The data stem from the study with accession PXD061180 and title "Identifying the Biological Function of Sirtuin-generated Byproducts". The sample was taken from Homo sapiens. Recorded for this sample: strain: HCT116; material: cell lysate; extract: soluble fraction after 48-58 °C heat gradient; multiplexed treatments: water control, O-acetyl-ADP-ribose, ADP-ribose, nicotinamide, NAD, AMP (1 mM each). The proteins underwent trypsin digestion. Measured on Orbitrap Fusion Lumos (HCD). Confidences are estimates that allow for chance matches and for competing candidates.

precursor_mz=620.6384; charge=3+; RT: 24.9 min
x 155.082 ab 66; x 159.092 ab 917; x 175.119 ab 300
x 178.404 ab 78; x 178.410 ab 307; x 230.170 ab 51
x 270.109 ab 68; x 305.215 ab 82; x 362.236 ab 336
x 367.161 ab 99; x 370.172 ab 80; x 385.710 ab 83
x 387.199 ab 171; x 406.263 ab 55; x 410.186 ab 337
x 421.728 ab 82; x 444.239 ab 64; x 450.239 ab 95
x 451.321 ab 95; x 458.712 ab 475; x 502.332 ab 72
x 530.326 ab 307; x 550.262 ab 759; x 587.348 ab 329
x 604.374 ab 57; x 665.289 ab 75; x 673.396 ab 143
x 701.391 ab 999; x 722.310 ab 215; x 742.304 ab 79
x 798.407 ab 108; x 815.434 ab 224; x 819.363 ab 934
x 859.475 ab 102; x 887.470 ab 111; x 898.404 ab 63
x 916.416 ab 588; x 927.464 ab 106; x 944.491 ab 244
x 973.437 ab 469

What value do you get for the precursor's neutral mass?
1858.893 Da, the result of (m/z minus 1.00728) times 3.

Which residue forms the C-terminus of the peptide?
Arginine (R).

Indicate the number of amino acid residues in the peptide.
The peptide has 15 residues.

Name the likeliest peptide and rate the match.
(tmtpro)-GPAGNWGPPGDYPDR (0.99)

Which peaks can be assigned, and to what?
175.12: y1, 387.20: y3, 550.26: y4, 665.29: y5, 722.31: y6, 819.36: y7, 410.19: y7++, 916.42: y8, 458.71: y8++, 973.44: y9, 362.24: b1, 530.33: b3, 587.35: b4, 701.39: b5, 887.47: b6, 944.49: b7, 370.17: y3-NH3, 898.40: y8-H2O, 927.46: b7-NH3, 502.33: a3, 673.40: a5, 859.48: a6, 155.08: internal GP, 270.11: internal PGD, 367.16: internal PPGD, 159.09: imm. W, 305.22: whole tag

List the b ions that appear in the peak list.
b1, b3, b4, b5, b6 and b7.

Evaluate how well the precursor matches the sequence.
Using the theoretical m/z of 620.6380, one obtains an error of +0.6 ppm.

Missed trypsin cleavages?
It has none.

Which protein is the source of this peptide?
Protein PRRC2A (PRRC2A, P48634), residues 418 to 432.